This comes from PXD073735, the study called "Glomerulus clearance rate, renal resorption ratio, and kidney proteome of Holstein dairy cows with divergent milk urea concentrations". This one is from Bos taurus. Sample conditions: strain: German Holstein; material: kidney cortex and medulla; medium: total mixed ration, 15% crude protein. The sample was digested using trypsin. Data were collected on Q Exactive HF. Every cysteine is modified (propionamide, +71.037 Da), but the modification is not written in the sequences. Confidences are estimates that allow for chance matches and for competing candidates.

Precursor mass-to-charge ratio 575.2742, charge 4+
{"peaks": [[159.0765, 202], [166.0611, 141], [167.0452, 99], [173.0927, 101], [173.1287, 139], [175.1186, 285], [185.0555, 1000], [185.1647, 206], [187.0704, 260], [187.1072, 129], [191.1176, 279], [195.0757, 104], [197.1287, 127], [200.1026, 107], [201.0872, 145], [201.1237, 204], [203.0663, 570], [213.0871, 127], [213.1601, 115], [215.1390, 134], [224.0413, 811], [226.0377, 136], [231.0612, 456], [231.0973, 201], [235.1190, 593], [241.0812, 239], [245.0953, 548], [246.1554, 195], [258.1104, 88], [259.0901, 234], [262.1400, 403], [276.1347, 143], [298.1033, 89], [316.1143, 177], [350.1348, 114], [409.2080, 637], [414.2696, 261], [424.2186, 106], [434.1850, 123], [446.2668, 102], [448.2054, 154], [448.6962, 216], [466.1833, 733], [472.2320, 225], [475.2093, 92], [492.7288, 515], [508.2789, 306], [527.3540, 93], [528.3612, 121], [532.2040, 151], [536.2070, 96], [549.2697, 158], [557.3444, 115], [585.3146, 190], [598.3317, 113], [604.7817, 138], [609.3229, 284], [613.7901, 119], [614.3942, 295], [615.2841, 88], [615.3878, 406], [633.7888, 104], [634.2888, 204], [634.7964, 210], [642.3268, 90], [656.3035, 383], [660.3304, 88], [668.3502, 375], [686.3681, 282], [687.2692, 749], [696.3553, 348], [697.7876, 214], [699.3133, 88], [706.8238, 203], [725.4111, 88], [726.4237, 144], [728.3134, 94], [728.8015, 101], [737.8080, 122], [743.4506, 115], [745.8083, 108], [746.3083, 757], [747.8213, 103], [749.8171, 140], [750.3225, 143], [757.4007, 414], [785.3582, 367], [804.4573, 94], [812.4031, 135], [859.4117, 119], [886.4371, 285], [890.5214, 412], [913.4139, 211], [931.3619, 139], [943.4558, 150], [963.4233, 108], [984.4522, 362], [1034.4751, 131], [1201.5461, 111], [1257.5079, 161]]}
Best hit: RWELTAEGEEIAQEGSHEAR (99%)
Mass error: +0.2 ppm
Bond coverage: 14 of 19
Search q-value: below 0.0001
Taxon: Bos taurus
Order taken from the database: R1-E3, G15-E18
Explained peaks:
175.1186 y1
246.1554 y2
258.1104 internal AEG
298.1033 internal EGE-18
316.1143 internal EGE
448.2054 y8-18(2+)
448.6962 y8-17(2+)
472.2320 b3
492.7288 y9(2+)
549.2697 y10(2+)
585.3146 b4
604.7817 y11-18(2+)
613.7901 y11(2+)
656.3035 y6
668.3502 b5-18
686.3681 b5
706.8238 y13(2+)
757.4007 b6
785.3582 y7
886.4371 b7
913.4139 y8
943.4558 b8
984.4522 y9
1201.5461 b10